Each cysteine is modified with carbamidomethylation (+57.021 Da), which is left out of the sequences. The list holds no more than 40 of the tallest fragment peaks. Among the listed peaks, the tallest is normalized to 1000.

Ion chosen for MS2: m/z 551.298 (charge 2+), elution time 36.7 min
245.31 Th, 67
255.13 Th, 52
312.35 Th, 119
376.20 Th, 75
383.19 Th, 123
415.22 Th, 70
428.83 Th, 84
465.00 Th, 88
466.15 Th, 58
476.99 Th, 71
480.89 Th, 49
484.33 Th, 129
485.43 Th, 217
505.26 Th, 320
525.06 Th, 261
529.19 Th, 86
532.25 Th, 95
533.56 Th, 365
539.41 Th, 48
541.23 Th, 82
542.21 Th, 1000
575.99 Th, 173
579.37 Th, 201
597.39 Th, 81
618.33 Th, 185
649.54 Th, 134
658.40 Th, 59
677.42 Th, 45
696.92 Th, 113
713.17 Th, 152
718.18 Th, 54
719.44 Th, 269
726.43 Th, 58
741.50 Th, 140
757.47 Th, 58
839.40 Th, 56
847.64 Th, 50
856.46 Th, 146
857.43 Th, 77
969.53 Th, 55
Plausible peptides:
* (+27.99)-ILGATIENSR (confidence 0.90)
Mods: formylation on the N-terminus; Chemical formula: C46H80N14O17; Bonds covered: 7 of 9; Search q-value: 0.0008; Organism: Homo sapiens; Precursor neutral mass: 1100.581 Da; Order not shown by the fragments: N8-R10
Fragment assignments: prec-H2O++ at 542.21, y4+ at 505.26, y6+ at 719.44, b6-H2O+ at 579.37, y5+ at 618.33, b5+ at 484.33, b4+ at 383.19, b3+ at 312.35, b6+ at 597.39, y3+ at 376.20, y8-H2O++ at 415.22, b7+ at 726.43, b2+ at 255.13, y9++ at 480.89

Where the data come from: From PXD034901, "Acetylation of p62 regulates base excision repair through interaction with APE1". The sample material stems from Homo sapiens. Experimental condition: material: cells; genotype: Flag-p62 K264Q (acetylation-mimic) expression; treatment: pull-down bait Flag-p62-K264Q; extract: Flag-M2 affinity purification. The peptides result from digestion with trypsin. Tandem mass spectra were obtained on LTQ Orbitrap Elite by means of CID fragmentation. MS2 resolution: low (0.5 m/z tolerance).